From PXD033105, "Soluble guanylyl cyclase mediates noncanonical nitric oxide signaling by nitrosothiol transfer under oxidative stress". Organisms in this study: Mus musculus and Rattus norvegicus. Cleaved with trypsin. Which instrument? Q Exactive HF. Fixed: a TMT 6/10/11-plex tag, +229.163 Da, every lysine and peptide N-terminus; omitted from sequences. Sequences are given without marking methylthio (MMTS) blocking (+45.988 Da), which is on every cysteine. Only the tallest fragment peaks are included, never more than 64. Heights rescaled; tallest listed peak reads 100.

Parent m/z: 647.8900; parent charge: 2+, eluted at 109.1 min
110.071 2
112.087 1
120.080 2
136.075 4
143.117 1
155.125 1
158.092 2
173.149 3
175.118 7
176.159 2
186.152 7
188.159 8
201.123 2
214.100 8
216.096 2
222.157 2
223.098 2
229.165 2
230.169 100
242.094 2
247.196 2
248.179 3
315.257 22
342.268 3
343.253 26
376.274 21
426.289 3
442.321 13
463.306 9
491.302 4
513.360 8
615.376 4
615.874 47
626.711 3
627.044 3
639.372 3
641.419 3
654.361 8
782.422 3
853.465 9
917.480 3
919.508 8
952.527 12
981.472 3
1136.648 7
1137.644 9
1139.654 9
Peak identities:
376.274 y1 +K
491.302 y2 +D
654.361 y3 +Y
782.422 y4 +Q
853.465 y5 +A
952.527 y6 +V
343.253 b1 +I
442.321 b2 +V
513.360 b3 +A
641.419 b4 +Q
919.508 b6 +YD
315.257 a1
639.372 precursor-NH3 2+
136.075 immonium Y
230.169 cleaved tag
What it could be:
1) IVAQYDK 0.99
Elemental formula: C54[13C]8H101N11[15N]2O16; Error: -3.4 ppm; Intensity explained: 60%; Cleavages seen: 6 of 6; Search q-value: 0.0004; Precursor neutral mass: 1293.765 Da; Residues whose order the peaks leave open: none